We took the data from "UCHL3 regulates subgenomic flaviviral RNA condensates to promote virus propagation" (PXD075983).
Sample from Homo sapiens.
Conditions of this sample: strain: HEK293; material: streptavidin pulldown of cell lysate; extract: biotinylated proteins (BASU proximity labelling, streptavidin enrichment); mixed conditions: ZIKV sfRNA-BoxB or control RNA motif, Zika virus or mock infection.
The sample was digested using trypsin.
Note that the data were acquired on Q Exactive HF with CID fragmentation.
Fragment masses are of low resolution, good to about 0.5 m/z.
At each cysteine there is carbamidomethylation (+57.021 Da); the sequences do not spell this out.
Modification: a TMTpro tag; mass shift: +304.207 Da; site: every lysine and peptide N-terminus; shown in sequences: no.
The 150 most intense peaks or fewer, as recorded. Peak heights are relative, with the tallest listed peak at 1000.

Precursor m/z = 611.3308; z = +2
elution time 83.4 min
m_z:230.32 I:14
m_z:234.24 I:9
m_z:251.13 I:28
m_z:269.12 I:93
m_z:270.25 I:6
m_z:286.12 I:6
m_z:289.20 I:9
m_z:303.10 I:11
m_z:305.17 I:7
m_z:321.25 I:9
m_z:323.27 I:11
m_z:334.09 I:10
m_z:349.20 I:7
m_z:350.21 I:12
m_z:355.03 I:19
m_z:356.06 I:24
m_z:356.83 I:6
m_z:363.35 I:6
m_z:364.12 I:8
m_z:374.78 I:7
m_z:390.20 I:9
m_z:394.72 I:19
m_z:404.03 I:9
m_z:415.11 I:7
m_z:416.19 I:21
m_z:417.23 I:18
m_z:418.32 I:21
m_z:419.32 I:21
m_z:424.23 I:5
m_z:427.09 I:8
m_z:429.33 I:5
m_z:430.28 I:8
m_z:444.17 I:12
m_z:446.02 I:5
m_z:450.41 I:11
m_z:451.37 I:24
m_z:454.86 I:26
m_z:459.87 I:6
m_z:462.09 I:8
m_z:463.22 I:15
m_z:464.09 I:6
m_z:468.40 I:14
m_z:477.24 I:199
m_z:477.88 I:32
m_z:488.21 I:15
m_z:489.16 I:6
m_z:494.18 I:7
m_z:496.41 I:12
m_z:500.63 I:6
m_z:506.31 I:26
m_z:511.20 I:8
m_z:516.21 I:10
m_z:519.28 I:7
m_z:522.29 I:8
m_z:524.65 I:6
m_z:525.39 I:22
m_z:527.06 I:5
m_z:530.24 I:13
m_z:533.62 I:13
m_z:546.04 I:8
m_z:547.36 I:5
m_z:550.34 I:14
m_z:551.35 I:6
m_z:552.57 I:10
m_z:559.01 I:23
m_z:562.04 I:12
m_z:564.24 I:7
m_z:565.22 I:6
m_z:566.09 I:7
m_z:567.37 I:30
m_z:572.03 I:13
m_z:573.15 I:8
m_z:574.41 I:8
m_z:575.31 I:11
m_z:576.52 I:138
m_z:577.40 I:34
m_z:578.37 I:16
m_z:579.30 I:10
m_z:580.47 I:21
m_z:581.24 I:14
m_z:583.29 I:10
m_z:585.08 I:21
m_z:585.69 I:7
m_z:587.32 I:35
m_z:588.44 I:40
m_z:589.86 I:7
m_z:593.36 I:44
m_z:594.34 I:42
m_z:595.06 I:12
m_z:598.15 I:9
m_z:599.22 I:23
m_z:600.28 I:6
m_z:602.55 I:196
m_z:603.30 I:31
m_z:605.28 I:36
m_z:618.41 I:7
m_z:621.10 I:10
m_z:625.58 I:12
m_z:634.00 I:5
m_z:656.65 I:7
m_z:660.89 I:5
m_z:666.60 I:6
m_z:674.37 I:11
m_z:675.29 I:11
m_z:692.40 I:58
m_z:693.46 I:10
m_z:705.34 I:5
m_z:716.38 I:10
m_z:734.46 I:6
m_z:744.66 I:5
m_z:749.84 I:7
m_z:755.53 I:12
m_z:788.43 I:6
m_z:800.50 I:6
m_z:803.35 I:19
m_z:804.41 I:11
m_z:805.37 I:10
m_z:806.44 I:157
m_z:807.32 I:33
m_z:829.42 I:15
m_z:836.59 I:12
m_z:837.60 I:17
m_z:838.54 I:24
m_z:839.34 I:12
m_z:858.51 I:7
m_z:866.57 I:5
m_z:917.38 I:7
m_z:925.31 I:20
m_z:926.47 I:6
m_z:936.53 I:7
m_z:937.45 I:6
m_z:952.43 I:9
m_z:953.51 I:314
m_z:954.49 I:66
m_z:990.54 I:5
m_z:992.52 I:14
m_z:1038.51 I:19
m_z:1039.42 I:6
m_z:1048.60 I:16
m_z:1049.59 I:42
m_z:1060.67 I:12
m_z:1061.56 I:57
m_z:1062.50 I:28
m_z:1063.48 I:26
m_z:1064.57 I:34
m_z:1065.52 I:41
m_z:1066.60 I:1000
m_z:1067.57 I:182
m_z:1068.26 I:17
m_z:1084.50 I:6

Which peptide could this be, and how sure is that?
NSVSNFLH, 0.99

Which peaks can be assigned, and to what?
251.13 y2-H2O, 269.12 y2, 416.19 y3, 506.31 b2, 587.32 b3-H2O, 588.44 b3-NH3, 599.22 y5-H2O, 600.28 y5-H2O isotope, 602.55 precursor-H2O++, 605.28 b3, 692.40 b4, 693.46 b4 isotope, 806.44 b5, 807.32 b5 isotope, 953.51 b6, 954.49 b6 isotope, 1049.59 b7-NH3, 1066.60 b7, 1067.57 b7 isotope

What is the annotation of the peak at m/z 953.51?
m/z 953.51 is identified as b6, representing the first 6 residues (NSVSNF), charge 1+.

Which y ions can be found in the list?
y2 and y3.

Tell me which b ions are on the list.
b2, b3, b4, b5, b6 and b7.